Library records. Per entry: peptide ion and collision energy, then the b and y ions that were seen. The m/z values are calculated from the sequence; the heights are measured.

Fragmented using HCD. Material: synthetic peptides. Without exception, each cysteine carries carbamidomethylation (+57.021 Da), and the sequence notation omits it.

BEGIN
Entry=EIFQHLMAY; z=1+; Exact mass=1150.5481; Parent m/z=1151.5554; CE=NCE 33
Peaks
182.081 / 1% y1 | 243.134 / 27% b2 |
253.118 / 2% y2 | 384.159 / 1% y3 |
390.202 / 11% b3 | 518.261 / 20% b4 |
634.302 / 22% y5 | 655.320 / 100% b5 |
762.360 / 1% y6 | 768.404 / 74% b6 |
899.444 / 23% b7 | 909.429 / 5% y7 |
970.482 / 11% b8
END

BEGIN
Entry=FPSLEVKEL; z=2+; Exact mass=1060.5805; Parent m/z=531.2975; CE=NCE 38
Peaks
132.102 / 32% y1 | 245.128 / 44% b2 |
261.145 / 8% y2 | 332.160 / 20% b3 |
365.721 / 1% y6++ | 389.239 / 100% y3 |
401.229 / 19% b7++ | 445.245 / 6% b4 |
457.763 / 44% y8++ | 488.308 / 43% y4 |
574.287 / 17% b5 | 617.350 / 25% y5 |
673.356 / 7% b6 | 730.435 / 17% y6 |
801.451 / 9% b7 | 817.467 / 42% y7 |
914.519 / 10% y8
END

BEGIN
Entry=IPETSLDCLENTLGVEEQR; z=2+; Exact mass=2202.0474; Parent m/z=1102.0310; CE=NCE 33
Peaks
175.119 / 16% y1 | 211.144 / 21% b2 |
303.178 / 33% y2 | 340.187 / 23% b3 |
432.220 / 27% y3 | 441.234 / 13% b4 |
528.266 / 22% b5 | 561.263 / 64% y4 |
641.350 / 6% b6 | 660.331 / 16% y5 |
717.353 / 97% y6 | 756.377 / 27% b7 |
830.437 / 42% y7 | 916.408 / 13% b8 |
931.484 / 35% y8 | 1029.492 / 9% b9 |
1045.489 / 100% y18++ | 1045.527 / 100% y9 |
1158.535 / 10% b10 | 1174.570 / 61% y10 |
1272.578 / 4% b11 | 1287.654 / 31% y11 |
1373.625 / 4% b12 | 1447.685 / 43% y12 |
1562.712 / 38% y13 | 1675.796 / 10% y14 |
1762.828 / 9% y15 | 1863.875 / 4% y16 |
1992.918 / 2% y17
END

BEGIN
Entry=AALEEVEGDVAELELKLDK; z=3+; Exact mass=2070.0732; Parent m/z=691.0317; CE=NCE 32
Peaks
143.081 / 52% b2 | 147.113 / 58% y1 |
256.166 / 30% b3 | 375.224 / 24% y3 |
385.208 / 14% b4 | 503.319 / 21% y4 |
616.403 / 28% y5 | 665.367 / 58% y12++ |
729.888 / 89% y13++ | 745.445 / 29% y6 |
779.422 / 74% y14++ | 843.943 / 93% y15++ |
858.529 / 71% y7 | 908.465 / 96% y16++ |
987.572 / 53% y8 | 1058.609 / 100% y9 |
1157.678 / 19% y10 | 1329.726 / 55% y12 |
1458.769 / 17% y13
END

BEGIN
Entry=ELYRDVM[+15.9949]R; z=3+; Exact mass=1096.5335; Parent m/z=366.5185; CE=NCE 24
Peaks
175.119 / 16% y1 | 243.134 / 2% b2 |
322.154 / 32% y2 | 339.166 / 1% b5++ |
346.679 / 93% y5++ | 388.701 / 1% b6++ |
421.223 / 5% y3 | 428.211 / 100% y6++ |
484.753 / 12% y7++ | 536.250 / 10% y4
END

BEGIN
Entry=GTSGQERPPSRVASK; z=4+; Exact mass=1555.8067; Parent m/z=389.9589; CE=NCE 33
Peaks
147.113 / 34% y1 | 159.076 / 40% b2 |
418.902 / 13% y11+++ | 437.909 / 56% y12+++ |
466.920 / 100% y13+++ | 470.908 / 23% b14+++ |
499.299 / 21% y9++ | 563.820 / 69% y10++ |
626.823 / 15% b12++ | 627.849 / 73% y11++ |
656.360 / 96% y12++ | 744.436 / 14% y7 |
841.489 / 21% y8
END

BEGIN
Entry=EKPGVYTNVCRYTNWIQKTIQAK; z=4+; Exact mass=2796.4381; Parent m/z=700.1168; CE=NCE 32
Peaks
147.113 / 10% y1 | 218.150 / 10% y2 |
258.145 / 6% b2 | 346.208 / 8% y3 |
459.293 / 4% y4 | 465.293 / 4% y8++ |
511.287 / 3% b5 | 558.332 / 3% y9++ |
560.340 / 16% y5 | 688.435 / 11% y6 |
763.060 / 13% y18+++ | 796.083 / 6% y19+++ |
815.090 / 14% y20+++ | 816.494 / 25% y7 |
841.901 / 4% b14++ | 847.441 / 100% y21+++ |
905.475 / 7% y14++ | 929.578 / 7% y8 |
934.941 / 4% b15++ | 955.009 / 3% y15++ |
1012.031 / 8% y16++ | 1062.555 / 13% y17++ |
1144.086 / 16% y18++ | 1222.131 / 6% y20++
END

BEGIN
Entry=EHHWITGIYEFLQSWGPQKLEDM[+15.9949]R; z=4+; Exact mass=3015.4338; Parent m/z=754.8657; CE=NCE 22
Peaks
322.154 / 27% y2 | 402.693 / 9% b6++ |
431.204 / 12% b7++ | 487.746 / 87% b8++ |
516.761 / 17% y8++ | 535.268 / 5% y13+++ |
545.271 / 27% y9++ | 566.224 / 9% y4 |
569.277 / 41% b9++ | 584.291 / 8% y14+++ |
633.799 / 76% b10++ | 638.311 / 28% y10++ |
679.308 / 6% y5 | 681.660 / 20% y16+++ |
681.827 / 66% y11++ | 703.331 / 16% b5 |
707.333 / 48% b11++ | 719.354 / 6% y17+++ |
737.353 / 42% b18+++ | 738.361 / 24% y18+++ |
745.856 / 100% y12++ | 763.875 / 32% b12++ |
802.398 / 62% y13++ | 804.379 / 15% b6 |
827.904 / 21% b13++ | 861.400 / 24% b7 |
871.420 / 15% b14++ | 875.933 / 78% y14++ |
940.454 / 54% y15++ | 974.484 / 51% b8 |
1021.986 / 38% y16++ | 1137.548 / 10% b9 |
1266.590 / 12% b10
END

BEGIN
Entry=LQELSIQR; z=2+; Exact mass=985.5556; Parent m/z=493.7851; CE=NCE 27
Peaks
175.119 / 4% y1 | 242.150 / 40% b2 |
303.178 / 5% y2 | 308.692 / 1% y5++ |
371.193 / 12% b3 | 416.262 / 5% y3 |
437.243 / 6% y7++ | 484.277 / 2% b4 |
503.294 / 23% y4 | 616.378 / 26% y5 |
745.420 / 100% y6 | 873.479 / 7% y7
END

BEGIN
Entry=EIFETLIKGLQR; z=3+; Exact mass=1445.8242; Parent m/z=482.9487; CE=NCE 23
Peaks
175.119 / 1% y1 | 208.634 / 1% y3++ |
237.145 / 1% y4++ | 243.134 / 6% b2 |
301.193 / 9% y5++ | 303.178 / 1% y2 |
357.735 / 6% y6++ | 414.277 / 13% y7++ |
416.262 / 1% y3 | 464.801 / 54% y8++ |
473.283 / 7% y4 | 519.245 / 1% b4 |
529.322 / 59% y9++ | 601.378 / 2% y5 |
602.856 / 100% y10++ | 659.398 / 1% y11++ |
714.462 / 1% y6 | 733.377 / 1% b6 |
827.546 / 1% y7 | 928.594 / 1% y8
END

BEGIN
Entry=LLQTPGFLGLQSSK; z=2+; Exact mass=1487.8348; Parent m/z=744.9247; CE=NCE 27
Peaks
147.113 / 1% y1 | 227.175 / 13% b2 |
234.145 / 2% y2 | 321.177 / 4% y3 |
355.234 / 20% b3 | 449.235 / 4% y4 |
456.282 / 18% b4 | 517.287 / 19% y10++ |
553.334 / 1% b5 | 562.320 / 1% y5 |
567.811 / 5% y11++ | 619.341 / 10% y6 |
631.841 / 4% y12++ | 688.383 / 1% y13++ |
732.425 / 7% y7 | 757.424 / 1% b7 |
870.508 / 1% b8 | 879.493 / 3% y8 |
936.515 / 7% y9 | 1033.568 / 100% y10 |
1134.615 / 30% y11 | 1262.674 / 6% y12
END

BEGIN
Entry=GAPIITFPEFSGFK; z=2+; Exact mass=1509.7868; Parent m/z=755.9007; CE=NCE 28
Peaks
147.113 / 16% y1 | 226.119 / 39% b3 |
294.181 / 6% y2 | 339.203 / 42% b4 |
438.235 / 5% y4 | 452.287 / 23% b5 |
553.334 / 11% b6 | 586.803 / 4% y10++ |
691.871 / 74% y12++ | 727.390 / 9% y13++ |
811.398 / 83% y7 | 958.467 / 50% y8 |
1059.515 / 100% y9 | 1172.599 / 64% y10 |
1285.683 / 11% y11
END

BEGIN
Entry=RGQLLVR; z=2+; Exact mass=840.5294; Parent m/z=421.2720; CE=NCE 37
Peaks
175.119 / 100% y1 | 214.130 / 1% b2 |
228.140 / 2% b4++ | 274.187 / 8% y2 |
284.682 / 2% b5++ | 342.188 / 24% b3 |
387.271 / 10% y3 | 455.272 / 58% b4 |
500.355 / 12% y4 | 568.357 / 52% b5 |
628.414 / 12% y5 | 667.425 / 14% b6 |
685.436 / 41% y6
END

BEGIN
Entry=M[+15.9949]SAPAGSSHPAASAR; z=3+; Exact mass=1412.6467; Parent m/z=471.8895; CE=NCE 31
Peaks
175.119 / 9% y1 | 235.075 / 55% b2 |
286.661 / 14% y6++ | 306.112 / 22% b3 |
355.191 / 5% y7++ | 404.225 / 6% y4 |
470.733 / 29% y10++ | 475.262 / 10% y5 |
506.252 / 26% y11++ | 554.778 / 100% y12++ |
572.315 / 86% y6 | 590.297 / 11% y13++ |
709.374 / 11% y7 | 796.406 / 9% y8 |
940.460 / 11% y10 | 1011.497 / 8% y11
END